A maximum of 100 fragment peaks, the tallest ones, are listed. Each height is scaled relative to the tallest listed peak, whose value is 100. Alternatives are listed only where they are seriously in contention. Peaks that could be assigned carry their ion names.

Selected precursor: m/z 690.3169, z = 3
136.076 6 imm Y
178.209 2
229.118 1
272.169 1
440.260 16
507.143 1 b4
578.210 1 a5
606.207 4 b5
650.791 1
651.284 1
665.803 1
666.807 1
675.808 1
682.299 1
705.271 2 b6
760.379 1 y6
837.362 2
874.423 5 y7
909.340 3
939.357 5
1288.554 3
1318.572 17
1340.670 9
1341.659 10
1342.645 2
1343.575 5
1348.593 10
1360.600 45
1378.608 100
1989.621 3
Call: M(ox)EDDVVIDYVNNQLEEK (90%)
Elemental formula: C87H137N21O35S
Theoretical neutral mass: 2067.9307 Da
Matched intensity: 8%

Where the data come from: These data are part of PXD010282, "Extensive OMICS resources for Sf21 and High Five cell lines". Species listed for the study: Spodoptera frugiperda and Trichoplusia ni. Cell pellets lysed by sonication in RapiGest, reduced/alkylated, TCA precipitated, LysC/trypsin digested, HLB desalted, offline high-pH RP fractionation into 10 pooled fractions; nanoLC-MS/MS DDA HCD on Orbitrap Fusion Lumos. Sample details: strain: High Five; material: cells; extract: tryptic peptides, high pH reversed-phase prefractionated; method: MaxQuant Andromeda peak list, HCD FTMS. Digestion enzyme: trypsin. Note that fragments of known charge are reported as if singly charged.